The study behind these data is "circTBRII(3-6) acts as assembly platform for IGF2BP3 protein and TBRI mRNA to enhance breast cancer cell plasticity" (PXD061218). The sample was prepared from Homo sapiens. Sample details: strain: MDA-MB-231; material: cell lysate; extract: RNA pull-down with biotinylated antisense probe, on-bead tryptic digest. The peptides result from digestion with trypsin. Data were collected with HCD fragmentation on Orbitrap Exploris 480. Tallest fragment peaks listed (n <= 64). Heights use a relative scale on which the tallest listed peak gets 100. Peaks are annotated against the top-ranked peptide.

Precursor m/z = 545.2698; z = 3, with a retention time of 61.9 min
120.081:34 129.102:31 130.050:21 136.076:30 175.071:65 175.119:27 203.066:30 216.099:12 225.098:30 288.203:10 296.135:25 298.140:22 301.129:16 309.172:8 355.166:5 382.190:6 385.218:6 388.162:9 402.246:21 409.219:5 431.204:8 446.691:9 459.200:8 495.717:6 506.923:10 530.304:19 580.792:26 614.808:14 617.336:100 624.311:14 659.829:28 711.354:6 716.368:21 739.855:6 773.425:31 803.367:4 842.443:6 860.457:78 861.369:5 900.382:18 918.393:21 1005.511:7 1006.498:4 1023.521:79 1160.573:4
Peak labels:
175.119,y1 +R
288.203,y2 +I
402.246,y3 +N
530.304,y4 +Q
617.336,y5 +S
309.172,y5²⁺
773.425,y7 +GV
860.457,y8 +S
1023.521,y9 +Y
1160.573,y10 +H
580.792,y10²⁺
624.311,y11²⁺ +S
659.829,y12²⁺ +A
716.368,y13²⁺ +L
506.923,y14³⁺ +S
203.066,b2 +DS
861.369,b8
918.393,b9 +G
385.218,y3-NH3
842.443,y8-H2O
1005.511,y9-H2O
1006.498,y9-NH3
298.140,b3-H2O
900.382,b9-H2O
175.071,a2
216.099,int. SQ
225.098,int. SH
296.135,int. ASH
301.129,int. HY
388.162,int. SHY
409.219,int. LASH
459.200,int. ASHY
136.076,Imm-Y
First choice: DSLASHYSGVSQNIR - confident, 99%
PTMs: none
Chemical formula: C68H108N22O25
Calculated monoisotopic mass: 1632.7856 Da
Source protein: 5'-3' DNA helicase ZGRF1 (ZGRF1, Q86YA3)
Residues: 236-250
Residues the ladder does not order: none